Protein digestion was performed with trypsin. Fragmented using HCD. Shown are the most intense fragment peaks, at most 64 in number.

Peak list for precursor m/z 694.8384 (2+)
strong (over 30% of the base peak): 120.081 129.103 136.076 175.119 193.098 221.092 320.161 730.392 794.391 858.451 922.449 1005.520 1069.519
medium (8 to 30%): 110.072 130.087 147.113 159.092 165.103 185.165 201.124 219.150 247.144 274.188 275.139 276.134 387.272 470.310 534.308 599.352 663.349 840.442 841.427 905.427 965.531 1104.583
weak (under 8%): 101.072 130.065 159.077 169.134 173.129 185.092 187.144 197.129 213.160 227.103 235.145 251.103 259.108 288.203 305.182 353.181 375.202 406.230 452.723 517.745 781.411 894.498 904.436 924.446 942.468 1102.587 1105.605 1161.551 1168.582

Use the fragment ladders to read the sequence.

Neutral precursor mass: 1387.662 Da, from m/z 694.8384 at charge 2+.

The y series is read from the C-terminus and starts from water plus a proton (19.018):
y1 175.119: +156.101 = R
y2 274.188: +99.069 = V
y3 387.272: +113.084 = L/I
y4 534.308: +147.036 = M(+15.99)
y5 663.349: +129.041 = E
y6 794.391: +131.042 = M
y7 922.449: +128.058 = Q
y8 1069.519: +147.070 = F
y9 1168.582: +99.063 = V
Remaining mass between the last y ion and MH+: 220.09 = a gap that fits G + Y (order open)

b ladder (N-terminus first), start = proton (1.007):
b2 221.092: +220.085 = a gap that fits G + Y (order open)
b3 320.161: +99.069 = V

These singly charged ions give only part of the sequence: [220.085]VFQMEM(ox)LVR. L = Leu or Ile.

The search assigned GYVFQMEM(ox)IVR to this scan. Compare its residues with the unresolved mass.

GY weighs 220.085, for the gap of 220.085.
Total: 1387.663 Da calculated, 1387.662 Da from the precursor.

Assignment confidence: confident, 99%
Peak assignments: 193.098 [a(2)]; 221.092 [b(2)]; 1005.520 [y(8)-64]; 730.392 [y(6)-64]; 794.391 [y(6)]; 120.081 [imm(F)]; 136.076 [imm(Y)]; 858.451 [y(7)-64]; 320.161 [b(3)]; 175.119 [y(1)]; 1069.519 [y(8)]; 922.449 [y(7)]; 663.349 [y(5)]; 219.150 [int VF-28]; 599.352 [y(5)-64]; 276.134 [int FQ]; 274.188 [y(2)]; 1104.583 [y(9)-64]; 534.308 [y(4)]; 185.165 [int IV-28]; 247.144 [int VF]; 470.310 [y(4)-64]; 387.272 [y(3)]; 905.427 [y(7)-17]; 452.723 [y(7)-18^2]; 1168.582 [y(9)]; 101.072 [imm(Q)]; 213.160 [int IV]; 375.202 [int VFQ]; 904.436 [y(7)-18]